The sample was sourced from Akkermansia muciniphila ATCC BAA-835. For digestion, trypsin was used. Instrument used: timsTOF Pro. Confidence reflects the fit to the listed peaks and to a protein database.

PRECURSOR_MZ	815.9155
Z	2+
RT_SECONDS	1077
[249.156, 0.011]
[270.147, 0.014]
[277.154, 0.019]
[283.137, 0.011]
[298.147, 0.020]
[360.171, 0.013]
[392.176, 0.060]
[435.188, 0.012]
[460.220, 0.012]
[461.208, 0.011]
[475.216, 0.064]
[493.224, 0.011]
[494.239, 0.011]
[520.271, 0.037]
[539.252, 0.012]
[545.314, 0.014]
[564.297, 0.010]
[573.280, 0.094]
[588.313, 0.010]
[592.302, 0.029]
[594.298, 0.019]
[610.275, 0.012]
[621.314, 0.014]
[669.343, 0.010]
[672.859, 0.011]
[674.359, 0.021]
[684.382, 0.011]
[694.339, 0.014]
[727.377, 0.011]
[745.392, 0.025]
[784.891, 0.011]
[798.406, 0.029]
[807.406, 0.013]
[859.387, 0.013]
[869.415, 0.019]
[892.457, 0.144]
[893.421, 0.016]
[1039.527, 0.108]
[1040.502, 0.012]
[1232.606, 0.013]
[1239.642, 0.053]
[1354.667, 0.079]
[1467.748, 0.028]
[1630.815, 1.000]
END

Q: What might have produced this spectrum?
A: YLDTVFFAEQNRK
Estimated probability: 99%
Other possibilities: n/a

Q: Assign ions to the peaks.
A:
- 1630.815: precursor
- 892.457: y7
- 1039.527: y8
- 1354.667: y11
- 475.216: b4-H2O
- 392.176: b3
- 1239.642: y10
- 520.271: y8 2+
- 592.302: b5
- 1467.748: y12
- 745.392: y6
- 674.359: y5
- 277.154: b2
- 545.314: y4
- 807.406: precursor-NH3 2+
- 493.224: b4
- 249.156: a2
- 727.377: y6-H2O
- 564.297: a5

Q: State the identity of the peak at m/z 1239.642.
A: m/z 1239.642 represents y10, namely the last 10 residues (TVFFAEQNRK), charge 1+.

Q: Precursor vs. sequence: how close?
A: The computed m/z is 815.9148; the error is therefore +0.8 ppm.

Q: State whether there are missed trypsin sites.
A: Yes; the enzyme missed 1, after R12.

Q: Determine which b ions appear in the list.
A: b2, b3, b4 and b5.